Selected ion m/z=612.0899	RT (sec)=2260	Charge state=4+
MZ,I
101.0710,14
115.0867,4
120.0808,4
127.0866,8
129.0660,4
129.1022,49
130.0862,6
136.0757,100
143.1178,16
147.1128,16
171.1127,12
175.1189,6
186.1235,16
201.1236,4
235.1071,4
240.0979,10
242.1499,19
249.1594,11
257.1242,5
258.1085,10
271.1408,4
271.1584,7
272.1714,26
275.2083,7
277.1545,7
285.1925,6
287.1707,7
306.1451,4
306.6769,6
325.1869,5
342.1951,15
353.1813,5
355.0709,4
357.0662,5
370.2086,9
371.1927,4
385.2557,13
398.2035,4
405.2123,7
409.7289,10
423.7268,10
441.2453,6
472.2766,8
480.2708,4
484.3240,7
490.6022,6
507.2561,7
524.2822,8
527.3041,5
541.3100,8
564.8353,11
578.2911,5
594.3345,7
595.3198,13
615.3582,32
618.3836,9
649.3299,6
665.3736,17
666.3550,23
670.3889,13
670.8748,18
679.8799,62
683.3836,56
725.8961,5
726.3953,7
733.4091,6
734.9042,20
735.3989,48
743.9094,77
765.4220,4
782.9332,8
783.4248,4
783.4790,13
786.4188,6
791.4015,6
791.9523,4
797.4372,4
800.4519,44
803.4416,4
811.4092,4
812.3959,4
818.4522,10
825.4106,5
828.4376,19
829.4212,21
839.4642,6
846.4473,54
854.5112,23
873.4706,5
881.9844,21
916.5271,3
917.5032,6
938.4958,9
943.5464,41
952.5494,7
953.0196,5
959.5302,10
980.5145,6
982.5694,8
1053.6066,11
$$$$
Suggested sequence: [Carbamyl]-QQIKAAYLQETGKPLDETLKK
Reliability: uncertain
Could also be: QQIK[Carbamyl]AAYLQETGKPLDETLKK [uncertain]
Labelled peaks (first sequence):
101.0710 imm. Q
129.1022 y1-H2O
130.0862 y1-NH3
136.0757 imm. Y
147.1128 y1
186.1235 GK internal
235.1071 AY internal
240.0979 QE-H2O internal
242.1499 QI internal
249.1594 YL-CO internal
258.1085 QE internal
271.1584 b4 2+
275.2083 y2
277.1545 YL internal
287.1707 TGK internal
306.1451 AAY internal
306.6769 b5 2+
342.1951 b6 2+
353.1813 LQE-H2O internal
371.1927 LQE internal
405.2123 YLQ internal
423.7268 b7 2+
472.2766 y8 2+
480.2708 b8 2+
524.2822 b4-NH3
541.3100 b4
564.8353 y10 2+
594.3345 b5-H2O
595.3198 b5-NH3
615.3582 y11 2+
618.3836 y5
665.3736 b6-H2O
666.3550 b6-NH3
670.8748 y12-H2O 2+
679.8799 y12 2+
683.3836 b6
733.4091 y6
734.9042 y13-H2O 2+
735.3989 y13-NH3 2+
743.9094 y13 2+
800.4519 y14 2+
818.4522 a7
828.4376 b7-H2O
829.4212 b7-NH3
846.4473 b7
873.4706 y15-NH3 2+
881.9844 y15 2+
917.5032 y16 2+
943.5464 y8
953.0196 y17 2+
959.5302 b8

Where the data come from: Sample: Homo sapiens. Sample details: clinical group: histologically normal; time: adult; material: CD4+ T cells; extract: SDS-PAGE gel protein fractionation; method: gel fractionation, LTQ Orbitrap Velos; fraction: 19. Proteolysis was carried out with trypsin. Precursor fragmentation: HCD.